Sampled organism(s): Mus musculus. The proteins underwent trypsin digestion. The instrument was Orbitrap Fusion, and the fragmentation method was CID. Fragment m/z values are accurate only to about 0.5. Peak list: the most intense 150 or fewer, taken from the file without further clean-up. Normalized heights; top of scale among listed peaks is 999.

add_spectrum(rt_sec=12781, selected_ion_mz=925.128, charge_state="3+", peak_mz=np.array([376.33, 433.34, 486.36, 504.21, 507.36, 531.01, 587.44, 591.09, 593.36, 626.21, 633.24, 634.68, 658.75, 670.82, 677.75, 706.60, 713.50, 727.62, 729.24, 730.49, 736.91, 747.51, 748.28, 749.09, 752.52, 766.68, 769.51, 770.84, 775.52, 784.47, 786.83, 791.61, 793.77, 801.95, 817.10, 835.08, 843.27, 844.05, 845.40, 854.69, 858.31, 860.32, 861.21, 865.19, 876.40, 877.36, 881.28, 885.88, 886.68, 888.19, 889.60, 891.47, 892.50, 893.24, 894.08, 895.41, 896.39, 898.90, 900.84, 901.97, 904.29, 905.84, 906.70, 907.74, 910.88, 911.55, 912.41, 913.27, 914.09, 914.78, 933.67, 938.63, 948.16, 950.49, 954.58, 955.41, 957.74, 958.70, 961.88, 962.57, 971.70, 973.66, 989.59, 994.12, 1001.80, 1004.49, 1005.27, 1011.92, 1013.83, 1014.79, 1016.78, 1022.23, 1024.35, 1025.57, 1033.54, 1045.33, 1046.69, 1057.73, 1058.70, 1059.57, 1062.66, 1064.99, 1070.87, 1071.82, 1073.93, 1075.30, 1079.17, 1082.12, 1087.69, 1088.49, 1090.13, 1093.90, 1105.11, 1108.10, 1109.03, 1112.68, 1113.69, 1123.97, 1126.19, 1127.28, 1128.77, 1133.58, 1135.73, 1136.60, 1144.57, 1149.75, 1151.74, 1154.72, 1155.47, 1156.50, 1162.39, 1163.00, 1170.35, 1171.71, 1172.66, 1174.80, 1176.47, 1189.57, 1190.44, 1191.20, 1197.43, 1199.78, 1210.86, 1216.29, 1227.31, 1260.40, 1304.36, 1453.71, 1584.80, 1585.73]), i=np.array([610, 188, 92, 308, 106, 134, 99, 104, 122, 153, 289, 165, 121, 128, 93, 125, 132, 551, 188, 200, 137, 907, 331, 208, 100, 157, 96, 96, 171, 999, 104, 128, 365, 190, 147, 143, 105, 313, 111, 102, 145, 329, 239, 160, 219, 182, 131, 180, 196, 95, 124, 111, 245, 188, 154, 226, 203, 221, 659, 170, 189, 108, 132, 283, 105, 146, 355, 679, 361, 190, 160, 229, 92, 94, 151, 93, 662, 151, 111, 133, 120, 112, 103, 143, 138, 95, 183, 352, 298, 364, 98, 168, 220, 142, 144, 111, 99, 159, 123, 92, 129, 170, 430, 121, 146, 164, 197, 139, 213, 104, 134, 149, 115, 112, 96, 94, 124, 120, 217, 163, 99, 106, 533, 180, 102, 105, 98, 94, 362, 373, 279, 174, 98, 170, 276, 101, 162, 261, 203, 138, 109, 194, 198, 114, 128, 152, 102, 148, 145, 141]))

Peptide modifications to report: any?
Yes, specifically a TMT 6/10/11-plex tag on the N-terminus, phosphorylation on S4 and a TMT 6/10/11-plex tag on K20.

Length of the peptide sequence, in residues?
Number of residues: 20.

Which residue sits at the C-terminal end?
It is lysine (K).

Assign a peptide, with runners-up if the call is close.
(tmt)-AAQS(ph)LDEMSQTITDLLNEQK(tmt)
Confidence: 0.98
Runners-up: none

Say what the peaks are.
y1 at 376.33; y2 at 504.21; y3 at 633.24; y4 at 747.51; y5 at 860.32; y6 at 973.66; y8 at 1189.57; b6 at 895.41; b7 at 1024.35; b8 at 1155.47; b12 at 1584.80; b14^2 at 900.84; b15^2 at 957.74; b17^2 at 1070.87; b18^2 at 1135.73; b19^2 at 1199.78; b9-H3PO4 at 1144.57; y8+i at 1190.44; b12+i at 1585.73

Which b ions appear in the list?
b6, b7, b8, b12, b14, b15, b17, b18 and b19.

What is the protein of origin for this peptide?
RB1-inducible coiled-coil protein 1 (Rb1cc1, Q9ESK9), residues 620 to 639.

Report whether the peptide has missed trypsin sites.
Zero.

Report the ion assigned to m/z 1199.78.
The signal at m/z 1199.78 corresponds to b19^2, namely the first 19 residues (AAQSLDEMSQTITDLLNEQ), charge 2+.